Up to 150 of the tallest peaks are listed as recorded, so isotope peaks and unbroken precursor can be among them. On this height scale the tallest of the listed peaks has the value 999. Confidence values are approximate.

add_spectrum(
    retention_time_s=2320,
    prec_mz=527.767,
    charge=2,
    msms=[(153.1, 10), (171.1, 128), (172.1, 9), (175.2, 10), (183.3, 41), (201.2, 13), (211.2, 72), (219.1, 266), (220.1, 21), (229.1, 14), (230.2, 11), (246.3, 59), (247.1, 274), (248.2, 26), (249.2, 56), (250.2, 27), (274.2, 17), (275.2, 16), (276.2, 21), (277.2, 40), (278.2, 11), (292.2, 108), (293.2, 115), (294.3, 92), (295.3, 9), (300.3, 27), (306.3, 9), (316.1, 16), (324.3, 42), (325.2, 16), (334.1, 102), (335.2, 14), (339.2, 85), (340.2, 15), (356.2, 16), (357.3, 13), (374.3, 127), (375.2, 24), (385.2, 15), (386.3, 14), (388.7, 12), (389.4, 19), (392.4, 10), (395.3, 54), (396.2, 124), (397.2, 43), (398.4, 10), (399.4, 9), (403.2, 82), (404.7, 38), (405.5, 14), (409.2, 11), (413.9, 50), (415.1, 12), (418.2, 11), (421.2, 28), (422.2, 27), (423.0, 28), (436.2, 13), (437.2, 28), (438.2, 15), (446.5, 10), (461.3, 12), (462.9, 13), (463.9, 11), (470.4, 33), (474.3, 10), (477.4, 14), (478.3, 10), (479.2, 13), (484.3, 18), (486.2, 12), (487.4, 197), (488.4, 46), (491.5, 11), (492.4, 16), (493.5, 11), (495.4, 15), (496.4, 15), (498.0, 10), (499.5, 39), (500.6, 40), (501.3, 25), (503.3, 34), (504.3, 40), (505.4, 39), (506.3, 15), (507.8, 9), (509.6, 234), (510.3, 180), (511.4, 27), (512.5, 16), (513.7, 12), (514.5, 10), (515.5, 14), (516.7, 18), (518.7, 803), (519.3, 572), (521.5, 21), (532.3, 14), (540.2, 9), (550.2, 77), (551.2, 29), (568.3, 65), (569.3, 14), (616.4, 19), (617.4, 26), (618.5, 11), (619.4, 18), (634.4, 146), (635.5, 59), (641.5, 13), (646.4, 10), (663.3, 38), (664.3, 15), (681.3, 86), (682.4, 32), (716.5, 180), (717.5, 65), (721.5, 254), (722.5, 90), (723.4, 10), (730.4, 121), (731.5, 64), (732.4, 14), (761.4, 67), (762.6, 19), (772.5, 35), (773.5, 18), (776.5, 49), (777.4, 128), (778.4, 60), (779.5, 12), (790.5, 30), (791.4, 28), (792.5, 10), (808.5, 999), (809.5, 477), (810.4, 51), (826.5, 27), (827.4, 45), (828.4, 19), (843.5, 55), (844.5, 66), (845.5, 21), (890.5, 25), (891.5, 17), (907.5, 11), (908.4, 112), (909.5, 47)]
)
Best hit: DMSSFIQVK
Certainty: 0.99
PTMs: none
Molecular formula: C46H75N11O15S
Theoretical neutral mass: 1053.5165 Da
Backbone bonds with an ion: 7 of 8
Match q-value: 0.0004
Order not shown by the fragments: D1-M2
Annotation: 246.3 y2; 374.3 y3; 487.4 y4; 634.4 y5; 721.5 y6; 808.5 y7; 247.1 b2; 334.1 b3; 421.2 b4; 568.3 b5; 681.3 b6; 908.4 b8; 617.4 y5-17; 790.5 y7-18; 403.2 b4-18; 550.2 b5-18; 663.3 b6-18; 890.5 b8-18; 219.1 a2; 518.7 precursor-18^2; 375.2 y3+i; 488.4 y4+i; 551.2 b5-18+i; 569.3 b5+i; 618.5 y5-17+i; 635.5 y5+i; 664.3 b6-18+i; 682.4 b6+i; 722.5 y6+i; 891.5 b8-18+i; 909.5 b8+i

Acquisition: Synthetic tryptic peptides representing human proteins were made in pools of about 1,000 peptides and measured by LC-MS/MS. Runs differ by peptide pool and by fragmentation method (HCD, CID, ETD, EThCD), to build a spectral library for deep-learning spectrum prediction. Experimental condition: run type: standard; material: synthetic tryptic peptide pool. Instrument used: Orbitrap Fusion ETD. Fragmentation used: CID. Fragment tolerance: 0.5 m/z. The sample consists of synthetic peptides.